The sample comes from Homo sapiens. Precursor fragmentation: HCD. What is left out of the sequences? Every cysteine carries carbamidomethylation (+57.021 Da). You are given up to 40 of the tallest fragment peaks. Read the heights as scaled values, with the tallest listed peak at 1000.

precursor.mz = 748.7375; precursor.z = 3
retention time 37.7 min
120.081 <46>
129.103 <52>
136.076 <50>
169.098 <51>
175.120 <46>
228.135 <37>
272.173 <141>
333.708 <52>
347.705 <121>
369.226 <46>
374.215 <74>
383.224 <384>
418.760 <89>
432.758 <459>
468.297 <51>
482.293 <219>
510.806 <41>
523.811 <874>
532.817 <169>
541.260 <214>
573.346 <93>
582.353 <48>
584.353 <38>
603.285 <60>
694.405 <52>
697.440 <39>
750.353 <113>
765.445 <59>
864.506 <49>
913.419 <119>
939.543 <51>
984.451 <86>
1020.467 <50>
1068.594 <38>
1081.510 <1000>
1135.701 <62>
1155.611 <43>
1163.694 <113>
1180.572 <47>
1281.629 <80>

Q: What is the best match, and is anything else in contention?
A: (carb)-GKKVTHAVVTVPAYFNDAQR (confidence 99%)

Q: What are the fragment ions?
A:
y1 175.120
y3 374.215
y5 603.285
y6 750.353
y7 913.419
y8 984.451
y9 1081.510
y9^2 541.260
y10 1180.572
y11 1281.629
b6 694.405
b6^2 347.705
b7 765.445
b7^2 383.224
b8 864.506
b8^2 432.758
b9^2 482.293
b10^2 532.817
b11 1163.694
b11^2 582.353
b10-H2O^2 523.811
b11-H2O^2 573.346
a11 1135.701
int PA 169.098
Imm-F 120.081
Imm-Y 136.076

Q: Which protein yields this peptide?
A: Endoplasmic reticulum chaperone BiP (HSPA5, P11021), residues 162 to 181.

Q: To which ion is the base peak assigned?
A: m/z 1081.510 represents y9, namely the last 9 residues (PAYFNDAQR), charge 1+.

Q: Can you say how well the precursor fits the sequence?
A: m/z calculated: 748.7343. Resulting error: +4.3 ppm.

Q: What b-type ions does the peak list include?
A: b6, b7, b8, b9, b10 and b11.